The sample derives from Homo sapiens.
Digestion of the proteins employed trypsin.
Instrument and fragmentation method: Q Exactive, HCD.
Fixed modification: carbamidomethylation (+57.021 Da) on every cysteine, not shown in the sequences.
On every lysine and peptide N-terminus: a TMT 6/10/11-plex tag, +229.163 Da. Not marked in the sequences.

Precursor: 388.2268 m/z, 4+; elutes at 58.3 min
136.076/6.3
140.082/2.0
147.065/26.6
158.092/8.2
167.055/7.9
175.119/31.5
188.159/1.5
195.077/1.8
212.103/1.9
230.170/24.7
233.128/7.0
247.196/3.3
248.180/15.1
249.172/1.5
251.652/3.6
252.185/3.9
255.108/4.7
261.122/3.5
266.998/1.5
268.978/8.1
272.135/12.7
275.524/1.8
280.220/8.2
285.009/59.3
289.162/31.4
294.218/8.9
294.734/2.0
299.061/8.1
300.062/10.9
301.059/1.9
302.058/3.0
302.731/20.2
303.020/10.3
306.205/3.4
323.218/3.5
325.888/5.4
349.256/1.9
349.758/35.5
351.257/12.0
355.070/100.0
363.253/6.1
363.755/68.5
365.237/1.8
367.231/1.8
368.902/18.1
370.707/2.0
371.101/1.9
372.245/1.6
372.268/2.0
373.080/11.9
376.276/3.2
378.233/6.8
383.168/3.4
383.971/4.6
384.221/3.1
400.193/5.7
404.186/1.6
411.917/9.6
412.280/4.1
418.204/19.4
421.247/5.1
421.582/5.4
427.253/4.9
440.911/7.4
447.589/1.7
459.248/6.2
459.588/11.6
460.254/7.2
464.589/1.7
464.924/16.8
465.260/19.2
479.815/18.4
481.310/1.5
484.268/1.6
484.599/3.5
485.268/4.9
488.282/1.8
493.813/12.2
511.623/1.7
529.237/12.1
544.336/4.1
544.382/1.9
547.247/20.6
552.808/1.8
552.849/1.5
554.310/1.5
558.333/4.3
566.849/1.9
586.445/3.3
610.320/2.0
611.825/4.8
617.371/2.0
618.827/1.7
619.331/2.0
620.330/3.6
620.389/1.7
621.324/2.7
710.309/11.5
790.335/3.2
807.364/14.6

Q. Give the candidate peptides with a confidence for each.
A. KRPYEENR (high, 99%)

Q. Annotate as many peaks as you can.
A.
363.755	b2-NH3++
175.119	y1
289.162	y2
230.170	whole tag
547.247	y4
418.204	y3
807.364	y6
272.135	y2-NH3
493.813	b4-NH3++
529.237	y4-H2O
710.309	y5
294.218	b1++
158.092	y1-NH3
378.233	b5+++
136.076	immonium Y
400.193	y3-H2O
421.582	b6+++ isotope
421.247	b6+++
383.971	p-NH3++++
558.333	b5-NH3++
412.280	b3-NH3++
790.335	y6-NH3
384.221	p-NH3++++ isotope
372.268	b2++
566.849	b5++
404.186	y6++

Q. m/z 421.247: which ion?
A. Ion b6+++ is the peak at m/z 421.247: the first 6 residues (KRPYEE), charge 3+.

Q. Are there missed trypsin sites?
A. Uncut after K1; total 1.

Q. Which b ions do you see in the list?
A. b1, b2, b5 and b6.